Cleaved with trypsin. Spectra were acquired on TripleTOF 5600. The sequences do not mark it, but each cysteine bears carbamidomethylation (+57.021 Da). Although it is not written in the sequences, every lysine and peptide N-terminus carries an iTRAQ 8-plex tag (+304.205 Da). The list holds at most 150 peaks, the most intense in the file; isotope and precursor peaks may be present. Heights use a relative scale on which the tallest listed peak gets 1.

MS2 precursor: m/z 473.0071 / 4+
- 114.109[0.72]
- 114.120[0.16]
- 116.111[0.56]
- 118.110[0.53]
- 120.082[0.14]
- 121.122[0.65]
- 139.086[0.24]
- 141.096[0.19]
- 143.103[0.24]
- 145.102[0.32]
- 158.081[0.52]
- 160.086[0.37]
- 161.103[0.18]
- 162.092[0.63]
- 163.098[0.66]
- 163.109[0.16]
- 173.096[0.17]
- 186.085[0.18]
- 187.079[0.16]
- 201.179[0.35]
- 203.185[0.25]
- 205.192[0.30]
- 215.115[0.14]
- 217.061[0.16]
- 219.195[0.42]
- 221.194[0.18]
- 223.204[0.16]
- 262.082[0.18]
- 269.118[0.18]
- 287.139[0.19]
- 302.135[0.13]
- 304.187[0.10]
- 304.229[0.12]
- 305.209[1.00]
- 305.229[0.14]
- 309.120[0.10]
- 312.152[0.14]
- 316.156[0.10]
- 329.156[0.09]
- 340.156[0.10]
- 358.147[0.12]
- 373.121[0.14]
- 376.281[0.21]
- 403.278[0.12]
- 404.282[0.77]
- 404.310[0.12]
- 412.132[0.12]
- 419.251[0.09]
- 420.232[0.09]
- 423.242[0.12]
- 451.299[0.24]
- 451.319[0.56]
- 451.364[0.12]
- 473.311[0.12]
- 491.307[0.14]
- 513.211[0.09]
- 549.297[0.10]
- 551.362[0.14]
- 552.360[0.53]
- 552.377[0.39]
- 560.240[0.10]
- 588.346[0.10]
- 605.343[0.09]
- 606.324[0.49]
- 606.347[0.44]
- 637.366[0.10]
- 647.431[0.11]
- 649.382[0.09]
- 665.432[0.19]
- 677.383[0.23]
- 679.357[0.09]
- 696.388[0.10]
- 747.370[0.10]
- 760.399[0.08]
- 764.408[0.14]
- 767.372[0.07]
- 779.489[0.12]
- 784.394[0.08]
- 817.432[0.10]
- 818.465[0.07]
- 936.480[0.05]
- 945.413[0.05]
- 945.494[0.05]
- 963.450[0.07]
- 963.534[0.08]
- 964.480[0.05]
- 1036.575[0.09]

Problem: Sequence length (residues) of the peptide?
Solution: It has 12 residues.

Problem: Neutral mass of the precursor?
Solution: Result 1887.999 Da; calc: (m/z − 1.00728) × 4.

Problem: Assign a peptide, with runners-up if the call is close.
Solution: VSDATGQM[+15.9949]NLTK, probability 99%

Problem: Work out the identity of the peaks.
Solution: 404.282 b1, 114.109 tag reporter, 121.122 tag reporter, 451.319 y1, 116.111 tag reporter, 118.110 tag reporter, 552.360 y2, 606.347 b3, 677.383 b4, 376.281 a1, 114.120 tag reporter, 491.307 b2, 779.489 y4, 647.431 y3-H2O, 817.432 b6-H2O, 649.382 a4, 1036.575 y6-H2O, 945.494 b7-H2O